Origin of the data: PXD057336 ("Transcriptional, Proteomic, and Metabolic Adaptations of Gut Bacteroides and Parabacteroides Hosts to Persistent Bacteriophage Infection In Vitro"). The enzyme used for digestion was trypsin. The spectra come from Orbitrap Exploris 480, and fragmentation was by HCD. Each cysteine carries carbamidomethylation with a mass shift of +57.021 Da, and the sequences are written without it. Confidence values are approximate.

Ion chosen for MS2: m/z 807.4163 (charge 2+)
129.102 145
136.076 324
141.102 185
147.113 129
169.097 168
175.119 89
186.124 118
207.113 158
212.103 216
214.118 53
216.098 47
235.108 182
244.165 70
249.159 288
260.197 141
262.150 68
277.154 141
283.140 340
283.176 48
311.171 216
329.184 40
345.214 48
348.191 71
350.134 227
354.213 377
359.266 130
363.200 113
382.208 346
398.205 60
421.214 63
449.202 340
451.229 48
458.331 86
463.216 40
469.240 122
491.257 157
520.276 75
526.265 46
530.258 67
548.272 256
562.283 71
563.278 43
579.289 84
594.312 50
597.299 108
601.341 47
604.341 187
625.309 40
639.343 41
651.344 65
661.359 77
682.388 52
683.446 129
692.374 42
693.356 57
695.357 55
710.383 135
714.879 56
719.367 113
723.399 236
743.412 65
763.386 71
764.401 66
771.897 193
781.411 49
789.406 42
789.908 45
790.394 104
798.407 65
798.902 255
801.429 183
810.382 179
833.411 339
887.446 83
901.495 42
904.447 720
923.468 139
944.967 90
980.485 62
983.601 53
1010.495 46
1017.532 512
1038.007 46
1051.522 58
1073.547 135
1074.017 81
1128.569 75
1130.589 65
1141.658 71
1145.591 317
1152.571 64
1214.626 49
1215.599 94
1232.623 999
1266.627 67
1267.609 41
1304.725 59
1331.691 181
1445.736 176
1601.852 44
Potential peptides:
1. APNVSQLANDIQTSR	firm, 99%
Share of listed intensity explained: 57%
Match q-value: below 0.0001
Observed mass: 1612.818 Da
Stretches of unproven order: none
Peaks accounted for:
175.12 y1
262.15 y2
363.20 y3
491.26 y4
604.34 y5
719.37 y6
833.41 y7
904.45 y8
1017.53 y9
1145.59 y10
1232.62 y11
1331.69 y12
1445.74 y13
771.90 y14(2+)
169.10 b2
283.14 b3
382.21 b4
469.24 b5
597.30 b6
710.38 b7
1010.50 b10
1128.57 y10-NH3
1215.60 y11-NH3
763.39 y14-NH3(2+)
451.23 b5-H2O
579.29 b6-H2O
692.37 b7-H2O
693.36 b7-NH3
764.40 b8-NH3
141.10 a2
354.21 a4
682.39 a7
798.41 precursor-H2O(2+)
798.90 precursor-NH3(2+)
186.12 internal NV-CO
212.10 internal PN
214.12 internal NV
216.10 internal SQ
311.17 internal PNV
329.18 internal SQL
398.21 internal PNVS
526.27 internal PNVSQ
639.34 internal PNVSQL